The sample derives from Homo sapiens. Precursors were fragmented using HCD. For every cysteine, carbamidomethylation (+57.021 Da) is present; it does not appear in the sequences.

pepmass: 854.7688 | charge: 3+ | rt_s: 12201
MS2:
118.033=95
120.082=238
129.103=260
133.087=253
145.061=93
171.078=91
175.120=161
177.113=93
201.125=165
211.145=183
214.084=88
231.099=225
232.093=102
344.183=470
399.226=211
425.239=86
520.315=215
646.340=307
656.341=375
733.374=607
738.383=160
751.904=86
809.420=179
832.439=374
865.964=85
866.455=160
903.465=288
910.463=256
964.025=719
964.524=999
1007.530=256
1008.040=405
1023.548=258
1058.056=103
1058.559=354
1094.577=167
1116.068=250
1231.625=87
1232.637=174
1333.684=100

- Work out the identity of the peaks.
  175.120 y1 +R, 738.383 y6, 809.420 y7 +A, 910.463 y8 +T, 1023.548 y9 +L, 1094.577 y10 +A, 1231.625 y11 +H, 751.904 y14++ +AVT, 865.964 y16++ +ID, 964.025 y18++ +PV, 1007.530 y19++ +S, 1058.056 y20++ +T, 145.061 b2 +SG, 232.093 b3 +S, 214.084 b3-H2O, 399.226 internal-VIDA, 425.239 internal-PVID, 964.524 y18++ M+1, 1008.040 y19++ M+1

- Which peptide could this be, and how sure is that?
  SGSTDTSPVIDAVTHALTATTPYTR
How sure: 0.99

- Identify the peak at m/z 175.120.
  Assignment for m/z 175.120: y1, i.e. the last residue (R), charge 1+.

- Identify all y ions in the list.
  y1, y6, y7, y8, y9, y10, y11, y14, y16, y18, y19 and y20.

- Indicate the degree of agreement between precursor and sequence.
  The computed m/z is 854.7609; the error is therefore +9.2 ppm.